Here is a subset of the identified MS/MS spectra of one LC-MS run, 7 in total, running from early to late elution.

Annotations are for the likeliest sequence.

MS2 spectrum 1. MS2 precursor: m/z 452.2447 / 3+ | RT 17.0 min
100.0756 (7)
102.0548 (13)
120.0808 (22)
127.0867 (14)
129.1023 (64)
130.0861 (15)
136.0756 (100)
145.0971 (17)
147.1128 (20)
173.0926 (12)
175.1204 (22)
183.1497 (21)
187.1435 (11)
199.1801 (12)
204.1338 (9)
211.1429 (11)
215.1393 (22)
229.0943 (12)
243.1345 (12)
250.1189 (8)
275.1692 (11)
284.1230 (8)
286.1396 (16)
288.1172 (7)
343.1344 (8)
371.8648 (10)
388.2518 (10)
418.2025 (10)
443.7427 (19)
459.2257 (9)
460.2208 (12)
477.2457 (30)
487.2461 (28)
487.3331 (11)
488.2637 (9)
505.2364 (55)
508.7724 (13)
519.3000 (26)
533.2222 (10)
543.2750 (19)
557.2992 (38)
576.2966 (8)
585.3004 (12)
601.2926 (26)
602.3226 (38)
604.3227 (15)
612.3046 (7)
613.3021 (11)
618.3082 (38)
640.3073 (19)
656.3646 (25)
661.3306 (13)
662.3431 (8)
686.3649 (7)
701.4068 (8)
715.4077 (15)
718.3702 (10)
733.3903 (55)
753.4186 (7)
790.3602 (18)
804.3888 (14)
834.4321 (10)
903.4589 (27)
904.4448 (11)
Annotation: y1-H2O (129.1023) | y1-NH3 (130.0861) | imm Y (136.0756) | y1 (147.1128) | internal NNN (343.1344) | b4-NH3 (460.2208) | b4 (477.2457) | internal YLNN (505.2364) | y5-NH3 (585.3004) | y5 (602.3226) | b5 (640.3073) | y6 (715.4077)
Sequence: KANYYLNNNIK (90%)
Precursor mass error: +6.0 ppm; Share of listed intensity explained: 33%; Backbone bonds with an ion: 4 of 10; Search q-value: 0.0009
Apparently also in the isolation window: ATDVMLAGK/2 at m/z 453.24, with b2 (173.0926) | y2 (204.1338) | y3 (275.1692) | b3 (288.1172) | y4 (388.2518) | y7 (733.3903) | y8 (834.4321)

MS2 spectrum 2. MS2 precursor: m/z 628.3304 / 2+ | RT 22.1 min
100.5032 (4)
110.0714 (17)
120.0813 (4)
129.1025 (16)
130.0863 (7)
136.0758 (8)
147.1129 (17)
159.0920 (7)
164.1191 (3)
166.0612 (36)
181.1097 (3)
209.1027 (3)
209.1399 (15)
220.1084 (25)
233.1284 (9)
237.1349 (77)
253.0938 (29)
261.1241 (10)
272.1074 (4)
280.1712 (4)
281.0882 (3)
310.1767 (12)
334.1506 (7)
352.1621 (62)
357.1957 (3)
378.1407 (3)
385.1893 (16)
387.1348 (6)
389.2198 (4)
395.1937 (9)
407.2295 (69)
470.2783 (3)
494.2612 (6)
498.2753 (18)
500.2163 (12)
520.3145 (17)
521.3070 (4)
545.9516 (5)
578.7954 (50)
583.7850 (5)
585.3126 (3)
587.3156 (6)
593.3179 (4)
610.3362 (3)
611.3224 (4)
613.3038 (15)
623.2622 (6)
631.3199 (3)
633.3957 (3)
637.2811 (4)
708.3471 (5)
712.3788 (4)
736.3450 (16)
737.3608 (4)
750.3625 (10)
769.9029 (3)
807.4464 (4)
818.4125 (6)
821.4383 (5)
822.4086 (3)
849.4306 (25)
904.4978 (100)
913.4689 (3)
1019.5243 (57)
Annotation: imm H (110.0714) | y1-H2O (129.1025) | y1-NH3 (130.0863) | imm Y (136.0758) | y1 (147.1129) | a2 (209.1399) | internal PY-CO (233.1284) | b2 (237.1349) | internal HD (253.0938) | internal PY (261.1241) | internal PC[+71.0371] (272.1074) | y2 (310.1767) | b3-H2O (334.1506) | b3 (352.1621) | internal PC[+71.0371]I (385.1893) | internal DPC[+71.0371] (387.1348) | y3-H2O (389.2198) | y3 (407.2295) | internal PC[+71.0371]IL (498.2753) | internal DPC[+71.0371]I (500.2163) | y4 (520.3145) | y9^2 (578.7954) | b5 (623.2622) | y5 (633.3957) | a6 (708.3471) | b6 (736.3450) | y6 (807.4464) | a7 (821.4383) | b7 (849.4306) | y7 (904.4978) | y8 (1019.5243)
Sequence: VHDPC[+71.0371]ILPYK (90%)

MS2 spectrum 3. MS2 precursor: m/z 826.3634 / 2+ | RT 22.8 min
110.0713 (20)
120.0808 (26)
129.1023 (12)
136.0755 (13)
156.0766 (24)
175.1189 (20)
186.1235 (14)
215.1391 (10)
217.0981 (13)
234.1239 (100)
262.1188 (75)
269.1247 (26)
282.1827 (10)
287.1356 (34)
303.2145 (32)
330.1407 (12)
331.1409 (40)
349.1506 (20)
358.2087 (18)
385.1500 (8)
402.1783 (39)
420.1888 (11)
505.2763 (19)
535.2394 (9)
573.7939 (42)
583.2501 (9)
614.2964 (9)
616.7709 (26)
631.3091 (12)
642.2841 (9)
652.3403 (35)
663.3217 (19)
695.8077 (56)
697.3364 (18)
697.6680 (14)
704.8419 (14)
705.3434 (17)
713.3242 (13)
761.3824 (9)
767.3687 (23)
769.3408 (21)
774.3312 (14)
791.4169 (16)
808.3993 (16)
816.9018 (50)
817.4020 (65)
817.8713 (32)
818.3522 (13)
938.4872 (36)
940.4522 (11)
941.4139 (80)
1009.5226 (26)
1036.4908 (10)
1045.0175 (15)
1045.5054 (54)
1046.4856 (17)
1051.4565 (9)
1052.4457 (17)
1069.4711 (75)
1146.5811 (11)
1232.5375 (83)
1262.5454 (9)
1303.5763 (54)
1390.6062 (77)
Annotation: imm F (120.0808) | y1-H2O (129.1023) | imm Y (136.0755) | a2 (234.1239) | b2 (262.1188) | y2 (303.2145) | b3-H2O (331.1409) | b3 (349.1506) | b4-H2O (402.1783) | b4 (420.1888) | y4 (505.2763) | y8^2 (535.2394) | b5 (583.2501) | y9^2 (616.7709) | y5 (652.3403) | y11^2 (695.8077) | y6 (767.3687) | y12^2 (769.3408) | y7 (941.4139) | y8-H2O (1051.4565) | y8-NH3 (1052.4457) | y8 (1069.4711) | y9 (1232.5375) | y10 (1303.5763) | y11 (1390.6062)
Sequence: NFSAYQC[+71.0371]DFSDRK (90%)

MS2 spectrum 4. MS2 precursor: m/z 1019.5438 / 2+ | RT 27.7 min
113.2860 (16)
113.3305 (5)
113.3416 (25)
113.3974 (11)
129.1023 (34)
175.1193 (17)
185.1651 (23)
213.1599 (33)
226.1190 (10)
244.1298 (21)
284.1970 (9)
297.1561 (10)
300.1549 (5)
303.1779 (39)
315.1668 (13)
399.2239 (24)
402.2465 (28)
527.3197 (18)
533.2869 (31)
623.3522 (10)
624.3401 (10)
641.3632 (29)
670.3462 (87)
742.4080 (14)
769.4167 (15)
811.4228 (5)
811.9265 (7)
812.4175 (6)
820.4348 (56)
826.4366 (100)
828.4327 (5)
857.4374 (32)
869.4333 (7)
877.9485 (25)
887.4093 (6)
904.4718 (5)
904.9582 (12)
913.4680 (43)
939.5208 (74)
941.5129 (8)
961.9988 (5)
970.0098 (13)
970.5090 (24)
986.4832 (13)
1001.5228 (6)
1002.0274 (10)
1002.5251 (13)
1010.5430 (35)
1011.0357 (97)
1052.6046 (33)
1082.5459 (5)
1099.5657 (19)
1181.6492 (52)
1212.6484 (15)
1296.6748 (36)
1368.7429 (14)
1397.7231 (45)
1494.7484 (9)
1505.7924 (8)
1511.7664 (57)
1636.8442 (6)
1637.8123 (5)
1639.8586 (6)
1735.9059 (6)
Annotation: y1 (175.1193) | a2 (185.1651) | b2 (213.1599) | internal DK (244.1298) | b3 (284.1970) | internal LAD (300.1549) | y3 (303.1779) | internal ADK (315.1668) | b4 (399.2239) | y4 (402.2465) | b5 (527.3197) | y5 (533.2869) | b6-H2O (623.3522) | b6-NH3 (624.3401) | b6 (641.3632) | y6 (670.3462) | b7 (742.4080) | y7 (769.4167) | y15-H2O^2 (811.4228) | y15-NH3^2 (811.9265) | y15^2 (820.4348) | y8 (826.4366) | b8 (857.4374) | y16-NH3^2 (869.4333) | y16^2 (877.9485) | y17-NH3^2 (904.9582) | y17^2 (913.4680) | y9 (939.5208) | y18^2 (970.0098) | y18^2 iso1 (970.5090) | b9 (986.4832) | precursor-H2O^2 (1010.5430) | precursor-NH3^2 (1011.0357) | y10 (1052.6046) | b10-NH3 (1082.5459) | b10 (1099.5657) | y11 (1181.6492) | b11 (1212.6484) | y12 (1296.6748) | b13 (1368.7429) | y13 (1397.7231) | y14-NH3 (1494.7484) | b14 (1505.7924) | y14 (1511.7664) | b15 (1636.8442) | y15 (1639.8586) | b16 (1735.9059)
Sequence: VLADKNTDEILGVHMVGAR (99%)
Precursor mass error: +2.6 ppm; Share of listed intensity explained: 88%; Backbone bonds with an ion: 17 of 18; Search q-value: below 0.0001

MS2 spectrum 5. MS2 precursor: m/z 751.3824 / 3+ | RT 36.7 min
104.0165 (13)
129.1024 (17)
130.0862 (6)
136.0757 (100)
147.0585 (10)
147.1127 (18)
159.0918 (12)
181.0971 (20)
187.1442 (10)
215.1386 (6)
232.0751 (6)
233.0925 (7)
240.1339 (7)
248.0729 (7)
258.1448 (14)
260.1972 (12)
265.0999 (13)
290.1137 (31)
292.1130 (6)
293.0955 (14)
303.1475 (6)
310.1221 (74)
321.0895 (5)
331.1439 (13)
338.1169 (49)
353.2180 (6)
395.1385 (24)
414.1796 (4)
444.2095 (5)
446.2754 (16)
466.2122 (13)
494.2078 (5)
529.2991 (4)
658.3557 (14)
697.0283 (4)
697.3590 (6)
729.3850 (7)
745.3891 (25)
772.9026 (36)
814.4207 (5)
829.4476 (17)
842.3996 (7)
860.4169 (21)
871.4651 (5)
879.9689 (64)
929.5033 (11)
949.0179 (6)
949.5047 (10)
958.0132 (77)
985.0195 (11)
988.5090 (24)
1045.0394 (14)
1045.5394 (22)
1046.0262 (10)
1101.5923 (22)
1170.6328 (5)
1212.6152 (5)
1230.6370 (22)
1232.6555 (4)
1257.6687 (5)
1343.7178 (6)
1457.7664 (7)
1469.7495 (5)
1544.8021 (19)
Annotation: y1-H2O (129.1024) | y1-NH3 (130.0862) | imm Y (136.0757) | y1 (147.1127) | imm W (159.0918) | internal TI-CO (187.1442) | internal TI (215.1386) | internal C[+71.0371]G (232.0751) | internal GVT-H2O (240.1339) | internal GVT (258.1448) | y2 (260.1972) | a2 (310.1221) | internal C[+71.0371]GV (331.1439) | b2 (338.1169) | b3 (395.1385) | internal SNLE (444.2095) | y3 (446.2754) | a4 (466.2122) | b4 (494.2078) | y5 (658.3557) | y18^3 (697.0283) | y18^3 iso1 (697.3590) | y12^2 (729.3850) | y6 (745.3891) | y13^2 (772.9026) | y14^2 (829.4476) | y7-H2O (842.3996) | y7 (860.4169) | y15^2 (879.9689) | y16^2 (929.5033) | y17-NH3^2 (949.5047) | y17^2 (958.0132) | y8 (988.5090) | y18^2 (1045.0394) | y18^2 iso1 (1045.5394) | y9 (1101.5923) | y10 (1230.6370) | y11 (1343.7178) | y12 (1457.7664) | y13 (1544.8021)
Sequence: YC[+71.0371]GVTISNLEIKDSPDWLK (90%)

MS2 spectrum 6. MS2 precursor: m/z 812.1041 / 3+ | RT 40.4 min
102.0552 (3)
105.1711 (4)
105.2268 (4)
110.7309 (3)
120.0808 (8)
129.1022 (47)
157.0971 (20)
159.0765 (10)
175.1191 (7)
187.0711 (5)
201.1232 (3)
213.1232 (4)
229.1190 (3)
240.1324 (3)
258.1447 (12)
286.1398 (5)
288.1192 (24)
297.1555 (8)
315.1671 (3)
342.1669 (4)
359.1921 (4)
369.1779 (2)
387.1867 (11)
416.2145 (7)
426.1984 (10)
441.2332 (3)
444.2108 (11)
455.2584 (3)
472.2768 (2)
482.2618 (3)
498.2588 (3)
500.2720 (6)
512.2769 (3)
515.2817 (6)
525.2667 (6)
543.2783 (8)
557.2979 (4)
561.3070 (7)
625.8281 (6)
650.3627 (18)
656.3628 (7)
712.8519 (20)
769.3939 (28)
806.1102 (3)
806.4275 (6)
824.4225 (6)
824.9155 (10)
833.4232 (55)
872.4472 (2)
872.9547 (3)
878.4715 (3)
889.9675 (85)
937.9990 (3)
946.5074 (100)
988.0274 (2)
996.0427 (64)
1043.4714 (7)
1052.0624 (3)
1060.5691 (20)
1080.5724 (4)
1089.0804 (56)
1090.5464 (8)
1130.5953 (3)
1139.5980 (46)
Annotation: imm E (102.0552) | a2 (129.1022) | b2 (157.0971) | internal TG (159.0765) | y1 (175.1191) | internal GE (187.0711) | internal VT (201.1232) | internal EV (229.1190) | b3-H2O (240.1324) | b3 (258.1447) | internal GEV (286.1398) | internal TGE (288.1192) | b4-H2O (297.1555) | b4 (315.1671) | internal VTGE (387.1867) | a5 (416.2145) | b5-H2O (426.1984) | b5 (444.2108) | a6 (515.2817) | b6-H2O (525.2667) | b6 (543.2783) | y9^2 (561.3070) | y10^2 (625.8281) | y5 (650.3627) | b7 (656.3628) | y11^2 (712.8519) | y12^2 (769.3939) | precursor-NH3^3 (806.4275) | y13-H2O^2 (824.4225) | y13-NH3^2 (824.9155) | y13^2 (833.4232) | y7 (878.4715) | y14^2 (889.9675) | y15-NH3^2 (937.9990) | y15^2 (946.5074) | y16^2 (996.0427) | y17^2 (1060.5691) | y18^2 (1089.0804) | b20^2 (1130.5953) | y19^2 (1139.5980)
Sequence: GVTGEVLLQLC[+71.0371]ESRLDNVVYR (90%)

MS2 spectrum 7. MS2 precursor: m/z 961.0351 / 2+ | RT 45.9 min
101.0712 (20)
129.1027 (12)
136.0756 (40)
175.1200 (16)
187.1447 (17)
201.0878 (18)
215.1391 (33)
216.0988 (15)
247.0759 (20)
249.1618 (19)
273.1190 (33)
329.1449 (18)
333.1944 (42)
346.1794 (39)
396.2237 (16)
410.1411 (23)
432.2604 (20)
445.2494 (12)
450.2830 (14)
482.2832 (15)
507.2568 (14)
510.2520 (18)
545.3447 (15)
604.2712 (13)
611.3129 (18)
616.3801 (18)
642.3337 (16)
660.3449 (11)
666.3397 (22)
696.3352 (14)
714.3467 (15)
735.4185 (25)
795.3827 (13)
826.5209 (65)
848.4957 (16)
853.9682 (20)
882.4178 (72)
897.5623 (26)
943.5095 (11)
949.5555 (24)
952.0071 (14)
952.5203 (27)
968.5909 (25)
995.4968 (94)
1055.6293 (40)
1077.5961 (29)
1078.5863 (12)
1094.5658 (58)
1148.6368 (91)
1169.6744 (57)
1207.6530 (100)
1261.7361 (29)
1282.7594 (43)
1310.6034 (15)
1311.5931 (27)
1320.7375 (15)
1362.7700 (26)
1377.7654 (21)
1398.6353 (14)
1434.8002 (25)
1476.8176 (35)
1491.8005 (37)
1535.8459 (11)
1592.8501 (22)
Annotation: imm Q (101.0712) | y1 (175.1200) | a2 (187.1447) | b2 (215.1391) | b3 (346.1794) | b4 (445.2494) | y3 (450.2830) | b6-H2O (642.3337) | b6 (660.3449) | y6 (735.4185) | y7 (848.4957) | y15^2 (853.9682) | y8 (949.5555) | precursor-NH3^2 (952.5203) | y9 (1077.5961) | y10 (1148.6368) | y11 (1261.7361) | y12 (1362.7700) | y13 (1476.8176)
Sequence: TLMVNTIAQTLGLDFKR (99%)
Precursor mass error: +2.8 ppm; Share of listed intensity explained: 28%; Backbone bonds with an ion: 12 of 16; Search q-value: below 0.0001

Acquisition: Species in the dataset: Cellulophaga lytica and Pseudosulfitobacter pseudonitzschiae. Recorded for this sample: material: cells from agar colonies; medium: RMAR agar (1.2% agar). Proteins were subjected to digestion with trypsin. Precursors were fragmented using HCD; instrument: Orbitrap Exploris 480.